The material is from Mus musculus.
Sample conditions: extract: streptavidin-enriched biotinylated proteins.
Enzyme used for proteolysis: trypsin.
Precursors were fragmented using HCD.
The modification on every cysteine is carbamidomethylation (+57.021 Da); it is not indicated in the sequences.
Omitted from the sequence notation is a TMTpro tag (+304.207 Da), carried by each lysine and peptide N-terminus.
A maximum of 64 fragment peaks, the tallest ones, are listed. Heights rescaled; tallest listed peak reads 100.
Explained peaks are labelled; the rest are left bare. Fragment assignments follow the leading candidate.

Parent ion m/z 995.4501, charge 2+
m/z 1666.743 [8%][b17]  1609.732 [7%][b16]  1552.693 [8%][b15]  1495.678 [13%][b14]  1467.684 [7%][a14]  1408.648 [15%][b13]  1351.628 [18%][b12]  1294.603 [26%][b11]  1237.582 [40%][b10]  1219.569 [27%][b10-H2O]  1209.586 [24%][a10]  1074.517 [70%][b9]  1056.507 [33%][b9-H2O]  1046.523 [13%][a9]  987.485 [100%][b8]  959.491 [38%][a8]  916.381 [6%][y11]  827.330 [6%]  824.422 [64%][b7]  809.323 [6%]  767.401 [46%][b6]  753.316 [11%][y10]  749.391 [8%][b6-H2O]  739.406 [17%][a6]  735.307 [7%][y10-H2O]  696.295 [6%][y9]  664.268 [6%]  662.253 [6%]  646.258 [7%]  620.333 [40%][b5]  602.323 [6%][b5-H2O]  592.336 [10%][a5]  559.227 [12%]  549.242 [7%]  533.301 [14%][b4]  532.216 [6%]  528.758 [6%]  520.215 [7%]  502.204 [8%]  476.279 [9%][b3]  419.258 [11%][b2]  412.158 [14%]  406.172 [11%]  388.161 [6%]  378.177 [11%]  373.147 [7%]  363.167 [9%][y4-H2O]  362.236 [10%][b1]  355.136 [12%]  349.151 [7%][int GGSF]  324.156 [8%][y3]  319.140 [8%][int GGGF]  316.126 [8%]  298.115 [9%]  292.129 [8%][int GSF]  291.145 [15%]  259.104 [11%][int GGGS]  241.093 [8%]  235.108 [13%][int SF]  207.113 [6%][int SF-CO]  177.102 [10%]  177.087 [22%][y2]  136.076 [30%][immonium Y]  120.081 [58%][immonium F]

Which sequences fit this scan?
GGGGSFGYSYGGGSGGGFSA
Confidence in the match: 0.99

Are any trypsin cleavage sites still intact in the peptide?
Zero missed sites.